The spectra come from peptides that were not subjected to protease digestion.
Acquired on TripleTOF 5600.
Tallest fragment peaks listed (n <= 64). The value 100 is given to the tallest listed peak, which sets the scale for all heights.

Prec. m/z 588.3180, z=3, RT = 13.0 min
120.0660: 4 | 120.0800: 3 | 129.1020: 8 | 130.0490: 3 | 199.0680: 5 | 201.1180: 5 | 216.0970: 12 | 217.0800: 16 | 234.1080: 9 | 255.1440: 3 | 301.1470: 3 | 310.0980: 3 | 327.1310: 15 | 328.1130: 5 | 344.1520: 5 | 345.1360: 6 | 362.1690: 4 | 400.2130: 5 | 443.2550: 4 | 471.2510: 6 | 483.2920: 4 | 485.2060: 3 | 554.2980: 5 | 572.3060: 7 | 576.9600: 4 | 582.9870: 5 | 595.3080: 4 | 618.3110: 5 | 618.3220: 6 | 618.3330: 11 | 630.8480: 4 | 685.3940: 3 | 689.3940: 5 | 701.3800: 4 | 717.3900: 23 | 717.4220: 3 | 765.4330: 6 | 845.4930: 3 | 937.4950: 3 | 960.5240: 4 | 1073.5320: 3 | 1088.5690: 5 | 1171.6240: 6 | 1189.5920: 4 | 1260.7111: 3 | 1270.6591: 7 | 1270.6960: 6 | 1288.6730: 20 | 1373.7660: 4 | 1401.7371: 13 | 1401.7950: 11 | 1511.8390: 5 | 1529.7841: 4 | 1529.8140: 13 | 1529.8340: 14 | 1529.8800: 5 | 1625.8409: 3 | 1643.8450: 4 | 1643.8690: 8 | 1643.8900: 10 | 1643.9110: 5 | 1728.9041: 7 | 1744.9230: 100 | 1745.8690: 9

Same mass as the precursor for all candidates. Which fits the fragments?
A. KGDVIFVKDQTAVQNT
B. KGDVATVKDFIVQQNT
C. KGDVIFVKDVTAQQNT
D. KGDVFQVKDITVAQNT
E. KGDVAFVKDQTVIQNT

(E)

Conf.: 99%
Annotation:
y1	120.0660
y2	234.1080
y3	362.1690
b3	301.1470
b4	400.2130
b5	471.2510
b6	618.3220
b7	717.3900
b8	845.4930
b9	960.5240
b10	1088.5690
b11++	595.3080
b12	1288.6730
b13	1401.7950
b13++	701.3800
b14	1529.8340
b14++	765.4330
b15	1643.8690
y2-H2O	216.0970
y2-NH3	217.0800
y3-H2O	344.1520
y3-NH3	345.1360
b11-H2O	1171.6240
b12-H2O	1270.6960
b14-H2O	1511.8390
b15-H2O	1625.8409
a7	689.3940
a13	1373.7660
immonium F	120.0800